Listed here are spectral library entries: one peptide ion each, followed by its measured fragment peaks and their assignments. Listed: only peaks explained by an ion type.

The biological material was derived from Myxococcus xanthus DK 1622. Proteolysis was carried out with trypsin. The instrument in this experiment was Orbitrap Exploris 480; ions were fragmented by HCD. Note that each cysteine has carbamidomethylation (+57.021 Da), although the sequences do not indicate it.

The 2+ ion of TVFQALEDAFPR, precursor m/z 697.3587
	272.172/20 <y2>
	276.134/49 <int(FQ)>
	347.171/17 <int(FQA)>
	348.190/8 <b3>
	419.241/9 <y3>
	476.245/5 <b4>
	490.275/23 <y4>
	514.758/7 <y9-H2O++>
	547.294/6 <b5>
	588.795/5 <y10-NH3++>
	597.304/6 <y10++>
	605.304/21 <y5>
	734.346/41 <y6>
	847.425/62 <y7>
	918.468/100 <y8>
	1029.504/16 <y9-NH3>
	1046.525/35 <y9>
	1193.596/53 <y10>
Chance of being right: 99%

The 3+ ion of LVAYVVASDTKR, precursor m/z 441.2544
	258.146/4 <int(VAS)>
	263.141/12 <int(YV)>
	284.198/6 <b3>
	303.215/10 <y2>
	303.666/3 <y5++>
	334.176/46 <int(VAY)>
	339.183/10 <y6++>
	388.717/12 <y7++>
	404.260/12 <y3>
	433.249/10 <int(VAYV)>
	438.252/26 <y8++>
	519.288/10 <y4>
	519.785/13 <y9++>
	555.303/31 <y10++>
	588.310/15 <y5-H2O>
	604.834/3 <y11++>
	605.330/5 <y11++ 13C>
	606.322/41 <y5>
	659.349/4 <y6-H2O>
	677.359/95 <y6>
	776.427/100 <y7>
	875.495/36 <y8>
	1038.562/5 <y9>
Chance of being right: 99%

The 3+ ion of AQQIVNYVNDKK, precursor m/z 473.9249
	257.198/11 <y2-H2O>
	275.208/73 <y2>
	302.177/14 <y5++>
	311.135/16 <b3-NH3>
	328.162/51 <b3>
	358.175/14 <int(NDK)>
	377.180/19 <int(VNY)>
	383.710/12 <y6++>
	390.236/15 <y3>
	440.730/30 <y7++>
	441.242/40 <b4>
	486.271/9 <y4-H2O>
	487.252/17 <y4-NH3>
	490.266/34 <y8++>
	504.280/98 <y4>
	540.317/9 <b5>
	546.804/27 <y9++>
	601.829/66 <y10-H2O++>
	602.327/100 <y10-NH3++>
	603.349/84 <y5>
	610.837/13 <y10++>
	637.338/10 <b11++>
	666.353/34 <y11-NH3++>
	749.380/11 <y6-NH3>
	766.414/58 <y6>
	817.421/12 <b7>
	863.430/32 <y7-NH3>
	880.453/99 <y7>
	962.498/11 <y8-NH3>
	979.524/77 <y8>
Chance of being right: 99%